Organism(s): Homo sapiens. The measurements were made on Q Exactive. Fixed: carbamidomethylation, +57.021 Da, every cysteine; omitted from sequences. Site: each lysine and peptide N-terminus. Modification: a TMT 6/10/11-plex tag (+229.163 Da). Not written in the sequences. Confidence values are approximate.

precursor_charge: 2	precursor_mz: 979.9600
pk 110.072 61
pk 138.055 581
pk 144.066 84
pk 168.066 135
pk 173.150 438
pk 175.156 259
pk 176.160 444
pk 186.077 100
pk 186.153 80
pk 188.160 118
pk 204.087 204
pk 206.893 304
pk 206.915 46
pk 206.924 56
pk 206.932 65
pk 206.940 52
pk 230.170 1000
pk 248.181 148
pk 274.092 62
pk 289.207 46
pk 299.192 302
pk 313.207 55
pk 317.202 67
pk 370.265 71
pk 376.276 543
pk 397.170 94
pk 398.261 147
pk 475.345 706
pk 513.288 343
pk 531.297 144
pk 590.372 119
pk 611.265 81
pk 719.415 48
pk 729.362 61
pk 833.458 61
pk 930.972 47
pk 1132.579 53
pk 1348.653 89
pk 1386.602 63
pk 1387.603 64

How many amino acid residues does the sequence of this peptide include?
The peptide is 13 residues long.

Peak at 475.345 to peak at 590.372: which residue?
Delta = 115.027; match: aspartate (D) (residue mass 115.027).

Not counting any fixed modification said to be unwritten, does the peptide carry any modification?
Yes, it bears phosphorylation on S1.

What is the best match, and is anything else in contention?
S[+79.9663]VDSEGNQNEDVK (confidence 0.99)

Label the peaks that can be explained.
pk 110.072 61 unassigned
pk 138.055 581 unassigned
pk 144.066 84 unassigned
pk 168.066 135 unassigned
pk 173.150 438 unassigned
pk 175.156 259 unassigned
pk 176.160 444 unassigned
pk 186.077 100 unassigned
pk 186.153 80 unassigned
pk 188.160 118 unassigned
pk 204.087 204 unassigned
pk 206.893 304 unassigned
pk 206.915 46 unassigned
pk 206.924 56 unassigned
pk 206.932 65 unassigned
pk 206.940 52 unassigned
pk 230.170 1000 cleaved tag
pk 248.181 148 unassigned
pk 274.092 62 unassigned
pk 289.207 46 unassigned
pk 299.192 302 unassigned
pk 313.207 55 unassigned
pk 317.202 67 unassigned
pk 370.265 71 unassigned
pk 376.276 543 y1
pk 397.170 94 b1
pk 398.261 147 b2-H3PO4
pk 475.345 706 y2
pk 513.288 343 b3-H3PO4
pk 531.297 144 unassigned
pk 590.372 119 y3
pk 611.265 81 b3
pk 719.415 48 y4
pk 729.362 61 b5-H3PO4
pk 833.458 61 y5
pk 930.972 47 p-H3PO4²⁺
pk 1132.579 53 y8
pk 1348.653 89 y10
pk 1386.602 63 b11-H3PO4
pk 1387.603 64 b11-H3PO4 iso1

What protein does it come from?
Synaptotagmin-10 (SYT10, Q6XYQ8), residues 218 to 230.

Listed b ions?
b1 and b3.

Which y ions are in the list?
y1, y2, y3, y4, y5, y8 and y10.

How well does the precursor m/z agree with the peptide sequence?
Error in ppm: +1.0 (calculated m/z 979.9591).